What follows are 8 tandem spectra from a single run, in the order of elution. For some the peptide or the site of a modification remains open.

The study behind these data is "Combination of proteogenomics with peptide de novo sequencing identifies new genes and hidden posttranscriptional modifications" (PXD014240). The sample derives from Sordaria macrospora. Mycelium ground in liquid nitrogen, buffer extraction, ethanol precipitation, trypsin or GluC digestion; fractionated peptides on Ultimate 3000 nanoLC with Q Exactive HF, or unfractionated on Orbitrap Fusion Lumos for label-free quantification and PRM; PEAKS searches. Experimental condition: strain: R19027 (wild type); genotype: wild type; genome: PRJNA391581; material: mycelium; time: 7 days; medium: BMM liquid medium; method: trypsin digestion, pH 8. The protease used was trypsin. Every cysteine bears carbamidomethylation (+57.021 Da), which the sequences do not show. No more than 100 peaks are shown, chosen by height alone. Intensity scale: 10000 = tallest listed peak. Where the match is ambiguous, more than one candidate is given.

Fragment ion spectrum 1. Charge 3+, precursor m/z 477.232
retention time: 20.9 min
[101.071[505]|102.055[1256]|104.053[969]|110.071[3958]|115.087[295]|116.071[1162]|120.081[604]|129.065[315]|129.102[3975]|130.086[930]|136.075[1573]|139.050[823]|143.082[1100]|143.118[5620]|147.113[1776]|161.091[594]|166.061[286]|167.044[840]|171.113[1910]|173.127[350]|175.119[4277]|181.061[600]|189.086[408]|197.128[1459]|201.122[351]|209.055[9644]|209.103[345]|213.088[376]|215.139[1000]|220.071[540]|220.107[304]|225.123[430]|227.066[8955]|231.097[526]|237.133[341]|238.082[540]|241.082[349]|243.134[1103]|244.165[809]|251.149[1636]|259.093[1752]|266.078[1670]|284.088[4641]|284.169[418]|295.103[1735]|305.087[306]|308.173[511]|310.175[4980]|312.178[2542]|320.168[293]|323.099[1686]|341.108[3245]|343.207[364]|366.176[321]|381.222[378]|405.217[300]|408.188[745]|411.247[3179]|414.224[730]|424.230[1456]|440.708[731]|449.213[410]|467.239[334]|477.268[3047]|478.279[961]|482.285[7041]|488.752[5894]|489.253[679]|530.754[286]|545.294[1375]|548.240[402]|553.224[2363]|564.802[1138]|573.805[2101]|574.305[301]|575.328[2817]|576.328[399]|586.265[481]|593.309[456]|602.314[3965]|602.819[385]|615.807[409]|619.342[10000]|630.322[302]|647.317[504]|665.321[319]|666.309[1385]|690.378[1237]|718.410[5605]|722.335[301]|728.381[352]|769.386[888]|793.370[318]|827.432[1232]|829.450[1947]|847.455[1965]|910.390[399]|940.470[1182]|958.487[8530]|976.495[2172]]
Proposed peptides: {"EN[Ammonia-loss]GGIEEVHAVHR": "75%"}
Assigned peaks: a1 (102.055), imm H (110.071), int. GI-CO (143.118), int. GI (171.113), y1 (175.119), b2-H2O (209.055), int. HA (209.103), int. IE-CO (215.139), int. IE-H2O (225.123), b2 (227.066), int. EE-CO (231.097), int. VH (237.133), int. EE-H2O (241.082), int. IE (243.134), int. EE (259.093), b3-H2O (266.078), b3 (284.088), int. VHA (308.173), y5++ (310.175), y2 (312.178), b4-H2O (323.099), b4 (341.108), int. EVH (366.176), y3 (411.247), y7++ (424.230), y4 (482.285), y8++ (488.752), y8++ 13C (489.253), y9++ (545.294), y10-H2O++ (564.802), y10++ (573.805), y10++ 13C (574.305), y11-H2O++ (593.309), y11++ (602.314), y11++ 13C (602.819), y5 (619.342), y6 (718.410), y7-H2O (829.450), y7 (847.455), y8-H2O (958.487), y8 (976.495)

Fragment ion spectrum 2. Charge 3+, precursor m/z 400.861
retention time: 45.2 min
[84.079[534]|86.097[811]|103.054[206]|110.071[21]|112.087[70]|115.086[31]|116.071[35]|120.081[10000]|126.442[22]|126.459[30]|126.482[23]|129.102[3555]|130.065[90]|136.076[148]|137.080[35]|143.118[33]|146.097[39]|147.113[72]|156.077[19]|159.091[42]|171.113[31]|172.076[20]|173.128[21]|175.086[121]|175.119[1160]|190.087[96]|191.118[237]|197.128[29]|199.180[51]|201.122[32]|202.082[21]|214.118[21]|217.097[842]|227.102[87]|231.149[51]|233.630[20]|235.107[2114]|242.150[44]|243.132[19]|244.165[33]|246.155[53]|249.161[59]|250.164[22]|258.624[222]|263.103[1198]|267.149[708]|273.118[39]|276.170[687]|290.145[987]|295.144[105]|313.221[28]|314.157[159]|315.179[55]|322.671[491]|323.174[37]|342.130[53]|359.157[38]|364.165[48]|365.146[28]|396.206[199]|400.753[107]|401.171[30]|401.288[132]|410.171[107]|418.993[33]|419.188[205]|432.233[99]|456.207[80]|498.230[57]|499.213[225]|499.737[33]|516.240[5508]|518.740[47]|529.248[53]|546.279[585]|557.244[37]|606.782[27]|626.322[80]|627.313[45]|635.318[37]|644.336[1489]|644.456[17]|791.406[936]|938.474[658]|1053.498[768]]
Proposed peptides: {"FDFFKPEDR": "99%"}
Calculated monoisotopic mass: 1199.5611 Da | Matched intensity: 78% | From protein: Uncharacterized protein (SMACR_08289, A0A8S8ZPF2) | Position in protein: 541-549
Assigned peaks: imm K-NH3 (84.079), imm R-NH3 (112.087), imm F (120.081), y1 (175.119), int. PE (227.102), a2 (235.107), y4++ (258.624), b2 (263.103), int. FF-CO (267.149), y2-NH3 (273.118), int. FK (276.170), y2 (290.145), int. FF (295.144), y5-NH3++ (314.157), y5++ (322.671), y5++ 13C (323.174), int. PED (342.130), y6++ (396.206), b3 (410.171), y3 (419.188), y4-H2O (498.230), y4-NH3 (499.213), y4 (516.240), y8-NH3++ (518.740), a4 (529.248), b4 (557.244), y5-H2O (626.322), y5-NH3 (627.313), y5 (644.336), y6 (791.406), y7 (938.474), y8 (1053.498)

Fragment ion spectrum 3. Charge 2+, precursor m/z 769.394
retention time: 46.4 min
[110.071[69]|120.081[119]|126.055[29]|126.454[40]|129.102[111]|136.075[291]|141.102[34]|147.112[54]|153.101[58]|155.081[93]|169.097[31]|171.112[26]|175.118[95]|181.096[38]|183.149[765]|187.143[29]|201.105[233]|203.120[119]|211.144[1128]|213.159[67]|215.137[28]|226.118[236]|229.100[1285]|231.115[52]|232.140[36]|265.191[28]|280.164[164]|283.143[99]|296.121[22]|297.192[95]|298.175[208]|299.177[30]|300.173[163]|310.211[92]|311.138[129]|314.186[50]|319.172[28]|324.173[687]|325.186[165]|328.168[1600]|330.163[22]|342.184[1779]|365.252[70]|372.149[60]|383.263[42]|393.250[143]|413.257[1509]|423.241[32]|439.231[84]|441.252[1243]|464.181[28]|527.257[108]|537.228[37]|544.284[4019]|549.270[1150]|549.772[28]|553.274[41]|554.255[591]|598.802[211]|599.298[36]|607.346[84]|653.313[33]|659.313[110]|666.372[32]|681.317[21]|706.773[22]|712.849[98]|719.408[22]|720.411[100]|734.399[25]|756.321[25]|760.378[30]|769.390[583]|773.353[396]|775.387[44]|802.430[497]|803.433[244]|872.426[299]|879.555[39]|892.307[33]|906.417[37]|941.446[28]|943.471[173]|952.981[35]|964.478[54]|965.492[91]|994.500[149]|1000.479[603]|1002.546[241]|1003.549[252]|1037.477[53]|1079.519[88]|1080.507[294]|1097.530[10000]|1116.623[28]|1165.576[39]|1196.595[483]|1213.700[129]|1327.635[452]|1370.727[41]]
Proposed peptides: {"LPMVPGAVNDPQSGR": "99%"}
Calculated monoisotopic mass: 1536.7719 Da | Matched intensity: 86% | From protein: WSC domain-containing protein (SMACR_04850, A0A8S8ZXU5) | Position in protein: 598-612
Assigned peaks: int. PG (155.081), int. AV (171.112), y1 (175.118), a2 (183.149), int. PM-CO (201.105), int. MV-CO (203.120), b2 (211.144), int. PQ (226.118), int. PM (229.100), int. MV (231.115), y2 (232.140), a3 (314.186), y3 (319.172), b3-H2O (324.173), int. VPGA (325.186), int. PMV (328.168), b3 (342.184), a4 (413.257), b4-H2O (423.241), int. PGAVN (439.231), b4 (441.252), y5-NH3 (527.257), y5 (544.284), y11++ (549.270), y11++ 13C (549.772), int. PGAVND (554.255), y12++ (598.802), y12++ 13C (599.298), y6 (659.313), y14++ (712.849), y7-NH3 (756.321), precursor++ (769.390), y7 (773.353), y8 (872.426), b10 (994.500), y10 (1000.479), y11-H2O (1079.519), y11-NH3 (1080.507), y11 (1097.530), y12 (1196.595), y13 (1327.635)

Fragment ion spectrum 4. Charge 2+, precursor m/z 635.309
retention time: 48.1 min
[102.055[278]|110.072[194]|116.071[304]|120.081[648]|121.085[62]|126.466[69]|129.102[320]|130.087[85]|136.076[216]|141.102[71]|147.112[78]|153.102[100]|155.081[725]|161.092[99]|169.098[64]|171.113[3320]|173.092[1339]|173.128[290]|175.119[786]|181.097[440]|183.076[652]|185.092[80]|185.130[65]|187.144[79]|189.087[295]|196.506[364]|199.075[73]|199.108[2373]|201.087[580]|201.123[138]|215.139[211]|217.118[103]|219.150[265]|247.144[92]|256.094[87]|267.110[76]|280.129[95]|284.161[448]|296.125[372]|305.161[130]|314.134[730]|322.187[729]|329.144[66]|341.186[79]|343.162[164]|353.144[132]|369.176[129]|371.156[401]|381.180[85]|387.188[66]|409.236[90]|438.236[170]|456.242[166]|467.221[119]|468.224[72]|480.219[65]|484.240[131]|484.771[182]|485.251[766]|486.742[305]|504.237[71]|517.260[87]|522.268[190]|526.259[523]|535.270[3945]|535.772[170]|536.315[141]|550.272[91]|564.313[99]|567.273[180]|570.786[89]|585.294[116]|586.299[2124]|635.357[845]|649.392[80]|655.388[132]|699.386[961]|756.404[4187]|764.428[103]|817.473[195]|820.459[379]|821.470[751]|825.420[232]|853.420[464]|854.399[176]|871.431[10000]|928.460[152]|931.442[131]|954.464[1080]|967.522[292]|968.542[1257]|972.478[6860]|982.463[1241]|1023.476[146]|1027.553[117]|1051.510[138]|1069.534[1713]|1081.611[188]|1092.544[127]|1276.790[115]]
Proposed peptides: {"EAPTN[Deamidated]GLTYFR": "99%"}
Calculated monoisotopic mass: 1268.6037 Da | Matched intensity: 78% | From protein: Presequence protease, mitochondrial (SMACR_03968, A0A8S9A362) | Position in protein: 581-591
Assigned peaks: a1 (102.055), imm F (120.081), imm F 13C (121.085), imm Y (136.076), int. AP-CO (141.102), int. AP (169.098), int. GL (171.113), a2 (173.092), y1 (175.119), int. PT-H2O (181.097), b2-H2O (183.076), int. LT-CO (187.144), int. PT (199.108), b2 (201.087), int. LT (215.139), b3-H2O (280.129), int. PTN[Deamidated]-H2O (296.125), y2-NH3 (305.161), int. PTN[Deamidated] (314.134), y2 (322.187), y5-H2O++ (341.186), int. PTN[Deamidated]G (371.156), b4-H2O (381.180), int. TN[Deamidated]GL (387.188), int. PTN[Deamidated]GL (484.240), y3 (485.251), y8++ (486.742), y9-H2O++ (526.259), y9++ (535.270), y9++ 13C (535.772), y10++ (570.786), y4 (586.299), y5 (699.386), y6 (756.404), y7-H2O (853.420), y7-NH3 (854.399), y7 (871.431), y8-H2O (954.464), y8 (972.478), y9 (1069.534)

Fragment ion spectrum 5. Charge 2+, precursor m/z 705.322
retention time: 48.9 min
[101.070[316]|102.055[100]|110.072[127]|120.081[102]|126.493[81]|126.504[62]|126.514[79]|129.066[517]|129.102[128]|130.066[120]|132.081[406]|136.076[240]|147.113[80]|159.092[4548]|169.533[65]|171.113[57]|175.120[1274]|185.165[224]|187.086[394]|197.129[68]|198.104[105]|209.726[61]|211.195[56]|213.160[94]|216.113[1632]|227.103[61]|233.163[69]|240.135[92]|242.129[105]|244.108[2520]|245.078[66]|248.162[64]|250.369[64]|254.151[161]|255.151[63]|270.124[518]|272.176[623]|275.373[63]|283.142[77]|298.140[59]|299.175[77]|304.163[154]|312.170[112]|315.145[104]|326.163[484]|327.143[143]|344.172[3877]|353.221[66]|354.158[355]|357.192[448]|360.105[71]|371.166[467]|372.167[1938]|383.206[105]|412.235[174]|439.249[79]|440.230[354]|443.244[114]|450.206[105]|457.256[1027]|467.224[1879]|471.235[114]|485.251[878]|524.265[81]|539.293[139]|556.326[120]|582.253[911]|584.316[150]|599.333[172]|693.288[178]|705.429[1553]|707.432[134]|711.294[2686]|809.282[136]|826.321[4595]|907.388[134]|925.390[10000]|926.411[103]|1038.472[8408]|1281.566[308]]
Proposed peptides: {"GAGWIVDEDYER": "99%"}
Calculated monoisotopic mass: 1408.6259 Da | Matched intensity: 85% | From protein: non-specific serine/threonine protein kinase (SMACR_03134, A0A8S9A0L4) | Position in protein: 572-583
Assigned peaks: a2 (101.070), imm E (102.055), b2 (129.066), imm Y (136.076), imm W (159.092), y1 (175.120), int. IV-CO (185.165), int. IV (213.160), int. GW-CO (216.113), int. GW (244.108), int. DE (245.078), y2 (304.163), int. AGW (315.145), a4 (344.172), b4-H2O (354.158), int. GWI (357.192), int. DED (360.105), b4 (372.167), a5 (457.256), y3 (467.224), b5 (485.251), a6 (556.326), y4 (582.253), b6 (584.316), y5-H2O (693.288), y5 (711.294), y6 (826.321), y7-H2O (907.388), y7 (925.390), y8 (1038.472), y10 (1281.566)

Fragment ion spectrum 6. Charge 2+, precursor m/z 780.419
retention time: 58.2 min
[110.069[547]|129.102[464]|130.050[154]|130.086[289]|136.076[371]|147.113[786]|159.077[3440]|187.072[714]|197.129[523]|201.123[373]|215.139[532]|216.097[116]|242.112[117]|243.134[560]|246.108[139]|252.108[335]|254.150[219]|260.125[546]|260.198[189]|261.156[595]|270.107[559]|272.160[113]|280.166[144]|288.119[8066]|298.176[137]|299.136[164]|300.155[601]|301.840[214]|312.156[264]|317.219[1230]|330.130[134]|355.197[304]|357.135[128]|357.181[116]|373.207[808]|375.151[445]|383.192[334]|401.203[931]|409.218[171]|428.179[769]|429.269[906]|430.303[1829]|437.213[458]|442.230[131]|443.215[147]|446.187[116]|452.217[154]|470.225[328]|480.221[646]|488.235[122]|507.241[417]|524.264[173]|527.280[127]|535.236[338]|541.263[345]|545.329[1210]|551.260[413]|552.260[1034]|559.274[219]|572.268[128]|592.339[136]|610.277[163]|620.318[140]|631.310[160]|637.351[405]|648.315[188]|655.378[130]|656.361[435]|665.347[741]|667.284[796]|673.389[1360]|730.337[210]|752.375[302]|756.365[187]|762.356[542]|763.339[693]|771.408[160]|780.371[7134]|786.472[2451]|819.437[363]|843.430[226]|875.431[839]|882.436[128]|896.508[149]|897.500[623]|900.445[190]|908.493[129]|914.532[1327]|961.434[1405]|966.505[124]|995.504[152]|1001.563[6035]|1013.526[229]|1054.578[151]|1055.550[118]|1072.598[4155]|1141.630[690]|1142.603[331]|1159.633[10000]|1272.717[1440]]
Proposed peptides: {"TGEISASQLQDLGIK": "99%"}
Calculated monoisotopic mass: 1558.8203 Da | Matched intensity: 67% | From protein: Triosephosphate isomerase (SMACR_02004, A0A8S8ZJU5) | Position in protein: 75-89
Assigned peaks: y1-H2O (129.102), y1-NH3 (130.086), y1 (147.113), b2 (159.077), int. GE (187.072), int. IS (201.123), int. EI-CO (215.139), int. SQ (216.097), int. EI (243.134), int. SAS (246.108), int. ISA-H2O (254.150), a3 (260.125), y2 (260.198), b3-H2O (270.107), int. ISA (272.160), b3 (288.119), int. GEI (300.155), y3 (317.219), a4 (373.207), b4-H2O (383.192), b4 (401.203), y4 (430.303), b5-H2O (470.225), b5 (488.235), b6-H2O (541.263), y5 (545.329), b6 (559.274), y6-H2O (655.378), y6-NH3 (656.361), y6 (673.389), precursor-H2O++ (771.408), y7 (786.472), y8-NH3 (897.500), y8 (914.532), y9 (1001.563), y10 (1072.598), y11-H2O (1141.630), y11-NH3 (1142.603), y11 (1159.633), y12 (1272.717)

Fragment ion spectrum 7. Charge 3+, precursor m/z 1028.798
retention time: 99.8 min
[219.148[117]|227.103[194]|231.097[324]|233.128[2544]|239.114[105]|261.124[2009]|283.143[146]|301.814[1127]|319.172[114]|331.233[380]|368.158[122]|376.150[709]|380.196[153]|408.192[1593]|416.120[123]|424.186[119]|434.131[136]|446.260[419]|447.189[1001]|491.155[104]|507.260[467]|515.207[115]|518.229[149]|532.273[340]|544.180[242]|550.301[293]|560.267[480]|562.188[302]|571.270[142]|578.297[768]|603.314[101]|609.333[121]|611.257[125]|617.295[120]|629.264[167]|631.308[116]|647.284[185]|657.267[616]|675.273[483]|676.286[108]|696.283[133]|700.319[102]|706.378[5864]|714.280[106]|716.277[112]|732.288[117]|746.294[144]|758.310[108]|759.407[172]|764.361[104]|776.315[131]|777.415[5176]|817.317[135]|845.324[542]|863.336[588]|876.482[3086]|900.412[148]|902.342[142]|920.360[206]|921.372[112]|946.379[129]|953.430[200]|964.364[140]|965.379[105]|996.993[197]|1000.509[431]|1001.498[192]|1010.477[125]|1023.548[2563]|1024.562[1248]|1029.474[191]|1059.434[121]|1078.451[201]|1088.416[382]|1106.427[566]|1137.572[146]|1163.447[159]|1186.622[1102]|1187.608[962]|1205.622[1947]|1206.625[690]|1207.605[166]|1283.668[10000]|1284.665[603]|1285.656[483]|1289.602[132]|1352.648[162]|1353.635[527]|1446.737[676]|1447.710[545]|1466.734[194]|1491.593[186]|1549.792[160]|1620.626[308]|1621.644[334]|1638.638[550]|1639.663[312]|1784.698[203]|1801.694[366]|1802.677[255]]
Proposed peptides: {"GCN[Deamidated]TGALGMGWGSGTTEYPYFVAPYDALK": "95%"}
Calculated monoisotopic mass: 3083.3681 Da | Matched intensity: 76% | From protein: Beta-glucosidase cel3A (SMACR_05638, A0A8S8ZIP8) | Position in protein: 394-422
Assigned peaks: int. TE (231.097), int. YP-CO (233.128), int. YP (261.124), y3 (331.233), int. PYD (376.150), int. PYF (408.192), b4-H2O (416.120), int. YPY (424.186), b4 (434.131), y4 (446.260), int. APYD (447.189), b5 (491.155), int. PYFV (507.260), b6-H2O (544.180), int. PYDAL (560.267), b6 (562.188), int. PYFVA (578.297), y5 (609.333), a7 (647.284), b7-H2O (657.267), b7 (675.273), y6 (706.378), b8-H2O (714.280), b8 (732.288), y7-H2O (759.407), y7 (777.415), b9-H2O (845.324), b9 (863.336), y8 (876.482), b10-H2O (902.342), b10 (920.360), y9 (1023.548), b11-H2O (1088.416), b11 (1106.427), b12 (1163.447), y10 (1186.622), y11 (1283.668), y11 13C (1284.665), y12 (1446.737), b16-H2O (1491.593), b17-H2O (1620.626), b17-NH3 (1621.644), b17 (1638.638), b18-NH3 (1784.698), b18 (1801.694)

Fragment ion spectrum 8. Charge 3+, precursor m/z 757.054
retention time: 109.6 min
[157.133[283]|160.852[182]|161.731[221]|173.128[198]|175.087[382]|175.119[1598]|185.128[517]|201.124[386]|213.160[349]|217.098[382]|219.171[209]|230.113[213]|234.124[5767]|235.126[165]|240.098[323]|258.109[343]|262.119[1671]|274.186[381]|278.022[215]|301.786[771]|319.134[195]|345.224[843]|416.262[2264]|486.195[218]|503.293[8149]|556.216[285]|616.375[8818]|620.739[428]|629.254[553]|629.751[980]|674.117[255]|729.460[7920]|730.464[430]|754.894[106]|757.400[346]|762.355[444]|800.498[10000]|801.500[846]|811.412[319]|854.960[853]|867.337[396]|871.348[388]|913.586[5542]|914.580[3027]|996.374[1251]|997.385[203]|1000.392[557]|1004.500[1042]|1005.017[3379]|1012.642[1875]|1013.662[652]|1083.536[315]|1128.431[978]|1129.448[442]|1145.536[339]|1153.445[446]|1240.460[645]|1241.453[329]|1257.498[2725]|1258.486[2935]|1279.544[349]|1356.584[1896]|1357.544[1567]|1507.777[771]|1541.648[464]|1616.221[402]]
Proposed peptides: {"NFGNETVSEQEVLALLSAAVR with a sodium ion in place of a proton (+21.982 Da) (unlocalised)": "90%"}
From protein: Polyketide synthase protein (SMACR_07685, A0A8S8ZY07) | Position in protein: 2196-2216
Assigned peaks: int. LA-CO (157.133), int. TV-CO (173.128), y1 (175.119), int. LA (185.128), int. TV (201.124), int. VL (213.160), int. SAA (230.113), a2 (234.124), a2 13C (235.126), int. QE-H2O (240.098), int. QE (258.109), b2 (262.119), y2 (274.186), b3 (319.134), y3 (345.224), y4 (416.262), y5 (503.293), y6 (616.375), y7 (729.460), y7 13C (730.464), y8 (800.498), y8 13C (801.500), y9 (913.586), b9 (1000.392), y10 (1012.642), b11-NH3 (1240.460), b11-NH3 13C (1241.453), b11 (1257.498), b12 (1356.584)